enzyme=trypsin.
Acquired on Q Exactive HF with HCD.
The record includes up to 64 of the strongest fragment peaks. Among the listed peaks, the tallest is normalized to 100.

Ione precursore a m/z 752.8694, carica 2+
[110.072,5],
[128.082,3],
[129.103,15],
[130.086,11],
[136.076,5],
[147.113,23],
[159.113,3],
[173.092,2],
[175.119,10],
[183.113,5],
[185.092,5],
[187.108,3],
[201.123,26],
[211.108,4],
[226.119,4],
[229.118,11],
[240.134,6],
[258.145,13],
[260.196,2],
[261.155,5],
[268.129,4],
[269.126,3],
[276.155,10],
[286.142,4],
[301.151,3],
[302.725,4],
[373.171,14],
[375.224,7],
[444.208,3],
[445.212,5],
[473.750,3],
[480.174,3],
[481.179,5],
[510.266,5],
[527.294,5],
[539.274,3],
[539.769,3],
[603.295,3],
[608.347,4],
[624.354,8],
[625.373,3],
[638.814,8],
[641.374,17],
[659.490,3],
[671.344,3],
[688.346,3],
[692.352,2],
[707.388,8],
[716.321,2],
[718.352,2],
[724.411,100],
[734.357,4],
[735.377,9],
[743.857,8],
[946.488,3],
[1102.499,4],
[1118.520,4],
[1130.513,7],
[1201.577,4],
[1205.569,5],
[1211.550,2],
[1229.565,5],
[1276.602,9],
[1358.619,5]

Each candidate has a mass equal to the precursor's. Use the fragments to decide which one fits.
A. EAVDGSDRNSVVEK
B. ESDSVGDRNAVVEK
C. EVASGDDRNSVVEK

It is C, EVASGDDRNSVVEK. Matched b and y ion counts: 11 for A, 7 for B and 15 for C.

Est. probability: 0.99
Marked peaks: {"y1": 147.11, "y2": 276.16, "y3": 375.22, "y8": 946.49, "y8^2": 473.75, "y11": 1205.57, "y11^2": 603.30, "y12": 1276.60, "y12^2": 638.81, "y13^2": 688.35, "b2": 229.12, "b5": 444.21, "b11": 1130.51, "b12": 1229.57, "b13": 1358.62, "y1-H2O": 129.10, "y1-NH3": 130.09, "y2-H2O": 258.15, "b2-H2O": 211.11, "b12-H2O": 1211.55, "a2": 201.12, "a12": 1201.58, "precursor-H2O^2": 743.86, "int NSV": 301.15}